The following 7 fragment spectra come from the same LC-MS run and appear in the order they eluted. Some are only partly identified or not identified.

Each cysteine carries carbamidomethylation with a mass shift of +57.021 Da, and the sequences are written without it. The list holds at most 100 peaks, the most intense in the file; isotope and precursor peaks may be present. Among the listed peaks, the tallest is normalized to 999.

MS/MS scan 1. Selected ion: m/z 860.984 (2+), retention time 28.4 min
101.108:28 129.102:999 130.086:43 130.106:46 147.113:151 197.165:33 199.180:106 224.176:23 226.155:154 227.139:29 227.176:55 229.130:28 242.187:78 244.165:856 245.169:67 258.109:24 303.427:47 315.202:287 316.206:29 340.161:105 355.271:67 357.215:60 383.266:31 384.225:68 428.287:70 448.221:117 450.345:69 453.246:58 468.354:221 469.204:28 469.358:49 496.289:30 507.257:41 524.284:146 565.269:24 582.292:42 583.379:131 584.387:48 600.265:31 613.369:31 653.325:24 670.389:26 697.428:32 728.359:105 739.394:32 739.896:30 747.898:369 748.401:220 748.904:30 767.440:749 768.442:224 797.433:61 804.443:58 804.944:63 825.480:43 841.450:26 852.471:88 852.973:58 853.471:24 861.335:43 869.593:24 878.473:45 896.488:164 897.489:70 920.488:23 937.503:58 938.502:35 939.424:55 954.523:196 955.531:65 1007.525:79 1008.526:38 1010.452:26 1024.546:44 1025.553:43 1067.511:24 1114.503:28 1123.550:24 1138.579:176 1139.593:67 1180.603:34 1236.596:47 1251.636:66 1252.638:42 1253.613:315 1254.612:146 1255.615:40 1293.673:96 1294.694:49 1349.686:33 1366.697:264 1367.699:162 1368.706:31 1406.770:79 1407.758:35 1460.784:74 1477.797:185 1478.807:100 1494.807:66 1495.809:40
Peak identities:
* 129.102 = y1-H2O
* 244.165 = y2
* 767.440 = y8
* 747.898 = y14++
* 1253.613 = y12
* 315.202 = y3
* 1366.697 = y13
* 768.442 = y8 iso1
* 468.354 = b4
* 748.401 = y14++ iso1
* 954.523 = b8
* 1477.797 = b14
* 1138.579 = y11
* 896.488 = y9
* 1367.699 = y13 iso1
* 226.155 = y2-H2O
* 147.113 = y1
* 524.284 = internal PGGQIA
* 1254.612 = y12 iso1
* 583.379 = b5
* 199.180 = a2
* 340.161 = internal PGGQ
* 1478.807 = b14 iso1
* 1293.673 = b12
* 852.471 = parent-NH3++
* 1007.525 = y10-NH3
* 1406.770 = b13
* 242.187 = internal LK
* 1460.784 = b14-NH3
* 428.287 = y4
* 897.489 = y9 iso1
* 450.345 = b4-H2O
* 384.225 = y8++
* 245.169 = y2 iso1
* 355.271 = b3
* 1494.807 = y14
* 955.531 = b8 iso1
* 804.944 = y15++ iso1
* 357.215 = internal KLD
* 937.503 = b8-NH3
* 453.246 = internal PGGQI
* 804.443 = y15++
* 852.973 = parent-NH3++ iso1
* 227.176 = b2
* 469.358 = b4 iso1
* 584.387 = b5 iso1
* 1236.596 = y12-NH3
* 130.106 = y1-H2O iso1
* 878.473 = y9-H2O
* 1024.546 = y10
* 1025.553 = y10 iso1
* 130.086 = y1-NH3
* 825.480 = b7
* 1495.809 = y14 iso1
* 1255.615 = y12 iso2
* 1008.526 = y10-NH3 iso1
* 938.502 = b8-NH3 iso1
* 1349.686 = y13-NH3
* 739.394 = b14++
* 697.428 = b6
* 613.369 = y6
* 1368.706 = y13 iso2
* 748.904 = y14++ iso2
* 739.896 = b14++ iso1
* 316.206 = y3 iso1
* 227.139 = y2-NH3
* 469.204 = internal NQEP
* 101.108 = immonium K
* 670.389 = y7
* 853.471 = parent-NH3++ iso2
* 258.109 = internal QE
Proposed peptide: LLKLDNQEPGGQIAPK
Confidence: near certain
Measured neutral mass: 1719.953 Da
Cleavage: one end was not made by the enzyme

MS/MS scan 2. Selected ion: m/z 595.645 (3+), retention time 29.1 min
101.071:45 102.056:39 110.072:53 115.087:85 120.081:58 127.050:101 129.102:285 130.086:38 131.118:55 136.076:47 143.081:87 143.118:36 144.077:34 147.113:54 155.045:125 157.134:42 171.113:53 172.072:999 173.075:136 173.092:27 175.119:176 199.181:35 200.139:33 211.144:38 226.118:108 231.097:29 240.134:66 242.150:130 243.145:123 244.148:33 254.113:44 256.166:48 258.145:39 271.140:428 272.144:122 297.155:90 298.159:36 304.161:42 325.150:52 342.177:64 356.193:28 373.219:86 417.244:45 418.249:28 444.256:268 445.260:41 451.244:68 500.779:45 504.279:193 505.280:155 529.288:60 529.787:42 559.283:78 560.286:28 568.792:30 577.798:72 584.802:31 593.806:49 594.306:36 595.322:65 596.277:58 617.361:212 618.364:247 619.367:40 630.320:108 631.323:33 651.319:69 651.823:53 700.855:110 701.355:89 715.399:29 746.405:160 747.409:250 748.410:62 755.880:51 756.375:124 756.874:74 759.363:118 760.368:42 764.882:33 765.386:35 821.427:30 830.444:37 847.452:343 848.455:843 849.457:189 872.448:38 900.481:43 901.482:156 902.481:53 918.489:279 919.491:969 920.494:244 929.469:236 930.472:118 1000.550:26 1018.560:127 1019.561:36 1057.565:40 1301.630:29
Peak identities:
* 271.140 = y5-H2O++
* 444.256 = y4
* 929.469 = y9
* 504.279 = b10-H2O++
* 175.119 = y1
* 756.375 = y14-NH3++
* 759.363 = y7
* 930.472 = y9 iso1
* 700.855 = y13++
* 630.320 = y6
* 701.355 = y13++ iso1
* 143.081 = b2
* 373.219 = y3
* 115.087 = a2
* 559.283 = y5
* 756.874 = y14-NH3++ iso1
* 651.319 = y12++
* 529.288 = y10++
* 651.823 = y12++ iso1
* 755.880 = y14-H2O++
* 593.806 = y11++
* 256.166 = b3
* 101.071 = immonium Q
* 529.787 = y10++ iso1
* 760.368 = y7 iso1
* 445.260 = y4 iso1
* 1057.565 = y10
* 102.056 = immonium E
* 872.448 = y8
* 594.306 = y11++ iso1
* 765.386 = y14++ iso1
* 631.323 = y6 iso1
* 764.882 = y14++
* 584.802 = y11-H2O++
* 821.427 = y15++
* 1301.630 = y12
* 560.286 = y5 iso1
* 356.193 = y3-NH3
Proposed peptide: AALQVDEKGLEADAPTR as its M+1 isotope
Confidence: near certain
Measured neutral mass: 1783.913 Da (M+1 peak)

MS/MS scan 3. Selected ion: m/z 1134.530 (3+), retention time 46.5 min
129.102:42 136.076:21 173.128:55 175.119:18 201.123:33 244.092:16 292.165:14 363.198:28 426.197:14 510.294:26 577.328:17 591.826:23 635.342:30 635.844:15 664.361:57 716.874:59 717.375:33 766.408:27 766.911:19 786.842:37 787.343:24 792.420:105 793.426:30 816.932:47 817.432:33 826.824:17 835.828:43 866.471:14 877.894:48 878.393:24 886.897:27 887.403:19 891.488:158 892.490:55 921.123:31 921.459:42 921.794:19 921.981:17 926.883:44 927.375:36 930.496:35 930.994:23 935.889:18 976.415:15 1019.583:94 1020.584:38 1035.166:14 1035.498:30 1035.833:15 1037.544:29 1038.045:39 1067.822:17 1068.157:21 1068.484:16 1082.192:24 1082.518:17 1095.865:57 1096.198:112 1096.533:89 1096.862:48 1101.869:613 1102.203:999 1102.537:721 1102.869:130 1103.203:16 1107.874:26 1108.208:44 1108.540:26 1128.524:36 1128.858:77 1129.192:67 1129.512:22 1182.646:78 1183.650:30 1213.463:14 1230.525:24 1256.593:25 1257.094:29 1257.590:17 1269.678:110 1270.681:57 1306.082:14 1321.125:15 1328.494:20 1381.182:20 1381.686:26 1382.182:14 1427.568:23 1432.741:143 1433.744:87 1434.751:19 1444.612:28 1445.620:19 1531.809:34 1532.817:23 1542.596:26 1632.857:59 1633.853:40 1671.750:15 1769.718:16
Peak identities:
* 1102.203 = parent-H3PO4+++ iso1
* 1102.537 = parent-H3PO4+++ iso2
* 1101.869 = parent-H3PO4+++
* 891.488 = y8
* 1432.741 = y12
* 1102.869 = parent-H3PO4+++ iso3
* 1269.678 = y11
* 792.420 = y7
* 1019.583 = y9
* 1433.744 = y12 iso1
* 1182.646 = y10
* 1128.858 = parent-H2O+++ iso1
* 1129.192 = parent-H2O+++ iso2
* 716.874 = y12++
* 1632.857 = y14
* 664.361 = y6
* 1270.681 = y11 iso1
* 173.128 = a2
* 892.490 = y8 iso1
* 816.932 = y14++
* 926.883 = b17-H2O++
* 835.828 = b15++
* 1633.853 = y14 iso1
* 1038.045 = y18++ iso1
* 1020.584 = y9 iso1
* 786.842 = b15-H3PO4++
* 1128.524 = parent-H2O+++
* 930.496 = y16++
* 1531.809 = y13
* 817.432 = y14++ iso1
* 717.375 = y12++ iso1
* 201.123 = b2
* 793.426 = y7 iso1
* 1183.650 = y10 iso1
* 635.342 = y11++
* 1257.094 = b23-H3PO4++ iso1
* 1037.544 = y18++
* 1444.612 = b14-H3PO4
* 363.198 = y3
* 766.408 = y13++
* 886.897 = b17-H3PO4++
* 510.294 = y9++
* 1381.686 = y24++ iso1
* 1542.596 = b14
* 1256.593 = b23-H3PO4++
* 1230.525 = b12-H3PO4
* 787.343 = b15-H3PO4++ iso1
* 591.826 = y10++
* 930.994 = y16++ iso1
* 1427.568 = b13
* 1532.817 = y13 iso1
* 1068.157 = y28+++ iso1
* 136.076 = immonium Y
* 1381.182 = y24++
* 1328.494 = b12
* 766.911 = y13++ iso1
* 1445.620 = b14-H3PO4 iso1
* 1434.751 = y12 iso2
* 887.403 = b17-H3PO4++ iso1
* 935.889 = b17++
* 175.119 = y1
* 1067.822 = y28+++
* 826.824 = b15-H2O++
* 921.981 = y16-NH3++
* 577.328 = y5
* 1257.590 = b23-H3PO4++ iso2
* 1068.484 = y28+++ iso2
* 1769.718 = b16
* 244.092 = internal DQ
* 635.844 = y11++ iso1
* 1671.750 = b16-H3PO4
* 976.415 = b18-H2O++
* 866.471 = y15++
* 292.165 = internal YK
* 1382.182 = y24++ iso2
* 1213.463 = b11
Proposed peptide: SIS[+79.9663]GESGERTEDVDQVTVYSYKVQSTITSR
Confidence: likely
Other candidates: SISGES[+79.9663]GERTEDVDQVTVYSYKVQSTITSR, long shot
The peaks do not settle the modification site.
Measured neutral mass: 3400.568 Da

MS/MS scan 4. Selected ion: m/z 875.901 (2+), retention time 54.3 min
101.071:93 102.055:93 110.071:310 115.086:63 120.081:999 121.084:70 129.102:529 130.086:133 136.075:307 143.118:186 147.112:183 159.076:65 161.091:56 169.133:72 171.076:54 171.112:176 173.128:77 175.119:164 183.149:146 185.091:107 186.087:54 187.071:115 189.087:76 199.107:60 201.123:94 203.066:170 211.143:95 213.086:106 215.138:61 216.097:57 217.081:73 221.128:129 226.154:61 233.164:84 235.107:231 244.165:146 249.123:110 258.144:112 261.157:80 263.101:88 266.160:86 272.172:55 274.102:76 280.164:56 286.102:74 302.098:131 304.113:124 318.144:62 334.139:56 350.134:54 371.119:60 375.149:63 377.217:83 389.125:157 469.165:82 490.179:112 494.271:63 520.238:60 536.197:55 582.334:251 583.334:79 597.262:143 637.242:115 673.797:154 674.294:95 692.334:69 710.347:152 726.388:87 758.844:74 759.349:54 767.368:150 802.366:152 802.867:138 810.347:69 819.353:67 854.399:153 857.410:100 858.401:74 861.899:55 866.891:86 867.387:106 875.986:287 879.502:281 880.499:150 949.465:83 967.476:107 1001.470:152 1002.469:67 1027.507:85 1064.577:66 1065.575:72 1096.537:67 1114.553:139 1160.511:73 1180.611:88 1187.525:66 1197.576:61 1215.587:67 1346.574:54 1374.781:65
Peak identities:
* 120.081 = immonium F
* 129.102 = y1-H2O
* 110.071 = immonium H
* 147.112 = y1
* 854.399 = y8
* 710.347 = y6
* 1001.470 = y9
* 767.368 = y7
* 597.262 = y5
* 130.086 = y1-NH3
* 302.098 = internal DAD
* 304.113 = internal TSD
* 258.144 = internal SGI
* 867.387 = parent-NH3++
* 266.160 = y2-H2O
* 866.891 = parent-H2O++
* 233.164 = a2
* 261.157 = b2
* 274.102 = internal SDA
* 286.102 = internal TSD-H2O
* 121.084 = immonium F iso1
* 810.347 = y15-H2O++
* 692.334 = y6-H2O
* 819.353 = y15++
* 1002.469 = y9 iso1
* 1187.525 = y11
* 375.149 = internal TSDA
* 334.139 = internal ADF
* 350.134 = internal DFS
Proposed peptide: IFTSDADFSGITN[-17.0265]DHK
Confidence: likely
Measured neutral mass: 1749.787 Da

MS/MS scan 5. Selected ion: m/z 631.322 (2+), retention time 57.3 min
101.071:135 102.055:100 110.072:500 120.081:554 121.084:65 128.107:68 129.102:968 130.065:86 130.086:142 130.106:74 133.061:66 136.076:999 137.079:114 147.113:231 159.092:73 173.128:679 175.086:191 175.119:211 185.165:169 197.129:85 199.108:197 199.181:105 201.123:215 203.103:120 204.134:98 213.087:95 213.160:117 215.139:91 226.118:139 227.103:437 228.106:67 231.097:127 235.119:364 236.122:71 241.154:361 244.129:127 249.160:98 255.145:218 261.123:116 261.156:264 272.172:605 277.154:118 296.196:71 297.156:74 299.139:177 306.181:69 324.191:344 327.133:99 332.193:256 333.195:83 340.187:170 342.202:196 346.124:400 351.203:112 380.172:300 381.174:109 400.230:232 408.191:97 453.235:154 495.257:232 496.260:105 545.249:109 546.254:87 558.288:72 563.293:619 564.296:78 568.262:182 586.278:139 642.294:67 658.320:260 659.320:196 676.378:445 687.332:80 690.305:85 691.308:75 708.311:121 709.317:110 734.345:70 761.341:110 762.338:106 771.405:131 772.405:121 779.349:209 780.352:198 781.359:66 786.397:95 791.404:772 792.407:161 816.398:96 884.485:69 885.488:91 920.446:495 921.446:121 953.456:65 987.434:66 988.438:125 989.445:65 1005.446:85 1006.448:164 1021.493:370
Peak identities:
* 136.076 = immonium Y
* 791.404 = y6
* 563.293 = y4
* 272.172 = y2
* 920.446 = y7
* 676.378 = y5
* 346.124 = internal TED
* 1021.493 = y8
* 241.154 = b2
* 324.191 = b3-H2O
* 400.230 = y3
* 255.145 = y2-NH3
* 175.119 = y1
* 342.202 = b3
* 568.262 = b5-H2O
* 792.407 = y6 iso1
* 453.235 = b4-H2O
* 101.071 = immonium Q
* 921.446 = y7 iso1
* 213.160 = a2
* 137.079 = immonium Y iso1
* 102.055 = immonium E
* 564.296 = y4 iso1
Proposed peptide: [+27.9949]-VLTEDIYQPR
Confidence: very likely
Measured neutral mass: 1260.629 Da

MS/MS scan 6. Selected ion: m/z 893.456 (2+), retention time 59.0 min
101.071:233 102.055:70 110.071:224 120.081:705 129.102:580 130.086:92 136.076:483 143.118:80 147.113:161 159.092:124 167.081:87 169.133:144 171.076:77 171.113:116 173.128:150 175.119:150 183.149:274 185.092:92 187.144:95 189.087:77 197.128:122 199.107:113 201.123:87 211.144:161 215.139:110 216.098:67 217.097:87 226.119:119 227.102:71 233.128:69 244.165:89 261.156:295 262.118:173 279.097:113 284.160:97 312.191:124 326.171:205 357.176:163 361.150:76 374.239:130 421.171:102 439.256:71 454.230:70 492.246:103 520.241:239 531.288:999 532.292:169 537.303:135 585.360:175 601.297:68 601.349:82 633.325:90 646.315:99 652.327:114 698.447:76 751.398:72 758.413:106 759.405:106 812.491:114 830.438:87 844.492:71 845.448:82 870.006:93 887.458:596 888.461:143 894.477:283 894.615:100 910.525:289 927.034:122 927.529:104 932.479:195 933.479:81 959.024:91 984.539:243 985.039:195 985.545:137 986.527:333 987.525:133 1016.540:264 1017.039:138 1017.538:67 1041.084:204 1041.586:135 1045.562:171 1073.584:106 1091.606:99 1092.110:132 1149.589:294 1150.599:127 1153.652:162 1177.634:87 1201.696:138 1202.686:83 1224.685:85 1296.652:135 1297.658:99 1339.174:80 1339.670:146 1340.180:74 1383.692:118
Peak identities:
* 531.288 = y5
* 120.081 = immonium F
* 887.458 = y9
* 136.076 = immonium Y
* 986.527 = y10
* 1149.589 = y11
* 326.171 = internal LDP
* 532.292 = y5 iso1
* 357.176 = internal GALD
* 175.119 = y1
* 888.461 = y9 iso1
* 1296.652 = y12
* 987.525 = y10 iso1
* 1150.599 = y11 iso1
* 1383.692 = y13
* 759.405 = y7
* 1297.658 = y12 iso1
* 646.315 = y6
* 284.160 = b3-H2O
* 830.438 = y8
* 171.076 = b2-H2O
* 189.087 = b2
Proposed peptide: STLTSFYVGALDPTASR
Confidence: near certain
Measured neutral mass: 1784.897 Da
Cleavage: one end was not made by the enzyme

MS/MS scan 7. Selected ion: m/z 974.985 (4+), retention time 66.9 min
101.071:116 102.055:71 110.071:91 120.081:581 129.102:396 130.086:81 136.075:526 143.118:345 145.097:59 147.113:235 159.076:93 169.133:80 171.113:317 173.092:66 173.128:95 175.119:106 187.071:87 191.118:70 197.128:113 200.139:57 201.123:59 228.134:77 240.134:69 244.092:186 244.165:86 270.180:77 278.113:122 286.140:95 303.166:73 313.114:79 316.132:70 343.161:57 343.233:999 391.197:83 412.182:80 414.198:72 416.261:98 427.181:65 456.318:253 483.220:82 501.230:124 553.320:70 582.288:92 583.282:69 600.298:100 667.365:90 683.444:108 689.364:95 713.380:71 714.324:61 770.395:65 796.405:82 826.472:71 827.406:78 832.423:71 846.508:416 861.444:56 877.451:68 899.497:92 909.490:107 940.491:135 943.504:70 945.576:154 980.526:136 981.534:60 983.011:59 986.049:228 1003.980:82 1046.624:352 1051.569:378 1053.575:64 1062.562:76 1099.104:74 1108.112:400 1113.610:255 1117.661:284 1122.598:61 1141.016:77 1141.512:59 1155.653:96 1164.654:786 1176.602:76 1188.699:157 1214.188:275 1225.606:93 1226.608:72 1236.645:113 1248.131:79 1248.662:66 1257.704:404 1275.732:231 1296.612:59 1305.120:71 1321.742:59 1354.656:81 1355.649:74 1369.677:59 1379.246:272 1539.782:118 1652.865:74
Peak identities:
* 120.081 = immonium F
* 136.075 = immonium Y
* 980.526 = y9
* 909.490 = y8
* 175.119 = y1
* 416.261 = y4
* 689.364 = b7
* 159.076 = a2
* 1225.606 = y11
* 899.497 = b9
* 110.071 = immonium H
* 667.365 = y6
* 187.071 = b2
* 796.405 = y7
* 1354.656 = y12
* 1062.562 = b10
* 1176.602 = b11
* 1355.649 = y12 iso1
* 414.198 = b5
* 1226.608 = y11 iso1
* 102.055 = immonium E
* 553.320 = y5
* 981.534 = y9 iso1
Proposed peptide: N[+0.9840]AIGGKFPLYNLGFGNNLNYNFLENMALENHGLAR
Confidence: very likely
Measured neutral mass: 3895.911 Da

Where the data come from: The digestion used trypsin. Acquired on Q Exactive HF-X.